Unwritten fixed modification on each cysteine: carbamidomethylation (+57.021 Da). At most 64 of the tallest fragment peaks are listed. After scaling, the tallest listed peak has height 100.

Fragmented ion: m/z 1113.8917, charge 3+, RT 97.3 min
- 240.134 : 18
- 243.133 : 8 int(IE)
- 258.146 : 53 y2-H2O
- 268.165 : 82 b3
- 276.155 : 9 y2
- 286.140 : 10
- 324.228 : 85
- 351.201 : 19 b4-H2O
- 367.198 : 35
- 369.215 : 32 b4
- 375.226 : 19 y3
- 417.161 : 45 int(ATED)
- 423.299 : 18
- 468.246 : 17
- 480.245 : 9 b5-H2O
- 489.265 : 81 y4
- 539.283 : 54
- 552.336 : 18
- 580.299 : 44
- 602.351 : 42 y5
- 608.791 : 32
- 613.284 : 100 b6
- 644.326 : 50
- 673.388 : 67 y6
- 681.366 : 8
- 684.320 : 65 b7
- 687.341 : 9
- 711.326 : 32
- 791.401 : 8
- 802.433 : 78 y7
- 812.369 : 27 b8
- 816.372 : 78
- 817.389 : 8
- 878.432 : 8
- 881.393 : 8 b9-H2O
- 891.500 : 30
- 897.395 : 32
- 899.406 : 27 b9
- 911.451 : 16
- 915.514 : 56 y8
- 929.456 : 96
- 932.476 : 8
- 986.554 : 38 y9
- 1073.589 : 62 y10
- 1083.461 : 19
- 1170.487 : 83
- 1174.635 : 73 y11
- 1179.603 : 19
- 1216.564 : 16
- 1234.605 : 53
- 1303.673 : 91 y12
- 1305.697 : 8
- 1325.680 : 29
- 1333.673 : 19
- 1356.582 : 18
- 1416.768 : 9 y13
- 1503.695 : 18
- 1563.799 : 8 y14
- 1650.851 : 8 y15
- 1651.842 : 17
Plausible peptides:
1) [Delta:H(2)C(2)]-AVATEDAQSYAEKEGLSFIETSALEALNVEK (prob. 85%)
2) other (prob. 15%)
Calculated mass: 3338.6406 Da
Error: +3.8 ppm
Share of listed intensity explained: 53%
Bonds covered: 20 of 30

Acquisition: The biological material was derived from Arabidopsis thaliana. Sample details: strain: Col-0; material: roots; treatment: naphthyl acetic acid; dose: 5 µM; time: 3 days after treatment (17 days growth); medium: 0.3x Murashige and Skoog, 1% sucrose, liquid; extract: anti-GFP co-immunoprecipitation of crosslinked microsomes. The peptides come from proteins digested with trypsin. Run on Q Exactive.